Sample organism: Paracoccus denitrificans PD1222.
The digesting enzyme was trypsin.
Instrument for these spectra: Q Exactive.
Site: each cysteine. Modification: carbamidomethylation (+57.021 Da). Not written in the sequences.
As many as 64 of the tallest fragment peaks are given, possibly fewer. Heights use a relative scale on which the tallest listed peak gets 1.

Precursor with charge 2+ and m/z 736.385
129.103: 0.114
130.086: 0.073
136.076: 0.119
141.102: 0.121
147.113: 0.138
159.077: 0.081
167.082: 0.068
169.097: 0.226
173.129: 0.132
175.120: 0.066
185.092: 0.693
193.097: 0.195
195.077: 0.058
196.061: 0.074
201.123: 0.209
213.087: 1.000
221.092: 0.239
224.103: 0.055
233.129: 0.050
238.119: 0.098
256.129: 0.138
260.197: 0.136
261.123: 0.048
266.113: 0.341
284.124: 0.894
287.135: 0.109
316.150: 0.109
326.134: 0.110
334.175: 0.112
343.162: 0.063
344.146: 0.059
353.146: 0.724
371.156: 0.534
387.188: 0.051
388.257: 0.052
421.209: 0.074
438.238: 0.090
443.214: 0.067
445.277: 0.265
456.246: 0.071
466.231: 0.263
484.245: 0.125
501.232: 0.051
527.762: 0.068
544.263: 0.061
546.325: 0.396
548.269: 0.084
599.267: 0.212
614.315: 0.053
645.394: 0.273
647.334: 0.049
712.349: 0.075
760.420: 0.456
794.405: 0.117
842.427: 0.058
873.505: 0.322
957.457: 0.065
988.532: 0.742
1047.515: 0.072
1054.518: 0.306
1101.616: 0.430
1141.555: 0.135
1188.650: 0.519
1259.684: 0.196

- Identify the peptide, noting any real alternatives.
  1. DPASLDIDVTGQIK	near certain

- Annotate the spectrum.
  147.113 → y1
260.197 → y2
388.257 → y3
445.277 → y4
546.325 → y5
645.394 → y6
760.420 → y7
873.505 → y8
988.532 → y9
1101.616 → y10
1188.650 → y11
1259.684 → y12
213.087 → b2
284.124 → b3
371.156 → b4
484.245 → b5
599.267 → b6
712.349 → b7
129.103 → y1-18
130.086 → y1-17
195.077 → b2-18
266.113 → b3-18
353.146 → b4-18
466.231 → b5-18
185.092 → a2
256.129 → a3
343.162 → a4
456.246 → a5
141.102 → int(PA-28)
159.077 → int(AS)
169.097 → int(PA)
173.129 → int(SL-28)
201.123 → int(SL)
287.135 → int(TGQ)
316.150 → int(SLD)
344.146 → int(DID)
387.188 → int(ASLD)
443.214 → int(DIDV)

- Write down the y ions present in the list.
  y1, y2, y3, y4, y5, y6, y7, y8, y9, y10, y11 and y12.

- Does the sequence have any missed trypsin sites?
  The peptide contains none.